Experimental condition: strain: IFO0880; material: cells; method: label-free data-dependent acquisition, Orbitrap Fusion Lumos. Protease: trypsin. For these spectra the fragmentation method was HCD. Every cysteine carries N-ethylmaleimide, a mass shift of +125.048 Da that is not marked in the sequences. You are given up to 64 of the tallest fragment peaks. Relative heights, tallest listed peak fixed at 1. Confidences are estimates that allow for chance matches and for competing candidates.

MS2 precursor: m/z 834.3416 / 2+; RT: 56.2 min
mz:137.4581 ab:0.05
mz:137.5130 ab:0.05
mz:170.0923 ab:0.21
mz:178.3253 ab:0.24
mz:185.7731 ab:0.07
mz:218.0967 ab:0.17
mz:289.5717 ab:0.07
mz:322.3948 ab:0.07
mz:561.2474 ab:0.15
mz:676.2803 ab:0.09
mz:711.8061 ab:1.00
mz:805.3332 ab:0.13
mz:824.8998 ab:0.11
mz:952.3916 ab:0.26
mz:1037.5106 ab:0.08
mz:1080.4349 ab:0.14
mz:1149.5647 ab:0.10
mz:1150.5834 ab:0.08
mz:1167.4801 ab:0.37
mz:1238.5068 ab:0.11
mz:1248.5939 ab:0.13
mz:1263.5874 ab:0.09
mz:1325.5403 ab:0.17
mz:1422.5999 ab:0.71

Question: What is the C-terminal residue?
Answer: Arginine, written R.

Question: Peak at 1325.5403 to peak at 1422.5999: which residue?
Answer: Observed difference: 97.0596. Matching residue: proline (P). Residue mass: 97.0528.

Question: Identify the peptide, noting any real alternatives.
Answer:
- NMPSASQFEDACSR - confident, 99%

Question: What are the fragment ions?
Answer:
- 218.0967: a2
- 561.2474: y4
- 676.2803: y5
- 711.8061: y12++
- 952.3916: y7
- 1080.4349: y8
- 1167.4801: y9
- 1238.5068: y10
- 1325.5403: y11
- 1422.5999: y12

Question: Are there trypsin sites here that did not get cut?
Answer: There are none.